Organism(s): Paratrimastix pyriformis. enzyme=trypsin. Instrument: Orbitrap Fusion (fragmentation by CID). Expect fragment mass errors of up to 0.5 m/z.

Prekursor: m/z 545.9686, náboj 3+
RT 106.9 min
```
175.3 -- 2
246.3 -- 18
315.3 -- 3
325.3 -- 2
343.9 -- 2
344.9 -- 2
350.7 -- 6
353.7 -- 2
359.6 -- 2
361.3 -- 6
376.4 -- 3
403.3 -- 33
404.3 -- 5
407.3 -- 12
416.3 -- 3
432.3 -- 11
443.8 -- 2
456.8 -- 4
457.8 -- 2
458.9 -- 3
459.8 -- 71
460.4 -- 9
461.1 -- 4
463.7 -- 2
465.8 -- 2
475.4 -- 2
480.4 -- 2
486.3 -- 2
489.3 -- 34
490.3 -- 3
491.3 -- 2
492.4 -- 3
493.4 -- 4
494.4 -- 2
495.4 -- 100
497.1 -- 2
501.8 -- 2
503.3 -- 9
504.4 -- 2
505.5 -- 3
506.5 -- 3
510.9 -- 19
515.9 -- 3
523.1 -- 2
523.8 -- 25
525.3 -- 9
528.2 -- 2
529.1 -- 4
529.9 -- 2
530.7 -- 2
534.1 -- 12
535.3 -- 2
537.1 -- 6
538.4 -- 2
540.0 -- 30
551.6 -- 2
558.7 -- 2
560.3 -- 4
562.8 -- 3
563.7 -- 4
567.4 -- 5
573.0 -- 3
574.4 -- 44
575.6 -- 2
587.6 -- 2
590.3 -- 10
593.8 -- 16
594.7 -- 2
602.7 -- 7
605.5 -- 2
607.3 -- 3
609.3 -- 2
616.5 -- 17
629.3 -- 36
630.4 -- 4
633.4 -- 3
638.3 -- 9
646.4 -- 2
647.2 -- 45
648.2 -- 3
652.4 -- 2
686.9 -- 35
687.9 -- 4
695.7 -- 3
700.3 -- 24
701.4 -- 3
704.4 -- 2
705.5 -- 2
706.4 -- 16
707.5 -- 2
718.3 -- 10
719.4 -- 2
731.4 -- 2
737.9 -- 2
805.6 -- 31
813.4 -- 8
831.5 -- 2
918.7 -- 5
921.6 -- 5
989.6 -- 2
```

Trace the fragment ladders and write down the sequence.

Precursor record: m/z 545.9686 | charge 3+ | neutral mass 1634.884 Da.

y series, read from the C-terminus, beginning at water plus a proton (19.018):
y2 246.3: +227.3 = a gap that may be A + R, or L/I + N, or Q + V (this step gives no order)
y3 361.3: +115.0 = D
y4 432.3: +71.0 = A
y5 489.3: +57.0 = G
y6 590.3: +101.0 = T
y7 647.2: +56.9 = G
y8 718.3: +71.1 = A
y9 831.5: +113.2 = L/I
Final y -> MH+: 804.4 = an unassigned stretch

b series, read from the N-terminus, beginning at a proton (1.007):
b? 607.3: +606.3 = an unassigned stretch
b? 706.4: +99.1 = V
b? 805.6: +99.2 = V
b? 918.7: +113.1 = L/I
b? 989.6: +70.9 = A

From these steps alone: [606.3 Da]VVLAGTGAD[227.3 Da]. Leu and Ile weigh the same, so both are written L.

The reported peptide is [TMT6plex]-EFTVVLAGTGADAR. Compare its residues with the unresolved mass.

- [TMT6plex]-EFT: calculated 606.322, observed 606.3
- AR: calculated 227.138, observed 227.3
Whole peptide: calculated 1634.883 Da, measured 1634.884.

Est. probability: 0.99
Matched peaks:
495.4: b7^2
459.8: b6^2
647.2: y7
574.4: b9^2
686.9: b12-18^2
489.3: y5
403.3: b5^2
805.6: b5
540.0: parent-18^3
523.8: b8^2
700.3: y8-18
246.3: y2
593.8: b10-18^2
706.4: b4
407.3: y9-18^2
432.3: y4
718.3: y8
590.3: y6
638.3: b11^2
361.3: y3
918.7: b6
416.3: y9^2
607.3: b3
648.2: y7 M+1
490.3: y5 M+1
701.4: y8-18 M+1
831.5: y9
707.5: b4 M+1
989.6: b7
719.4: y8 M+1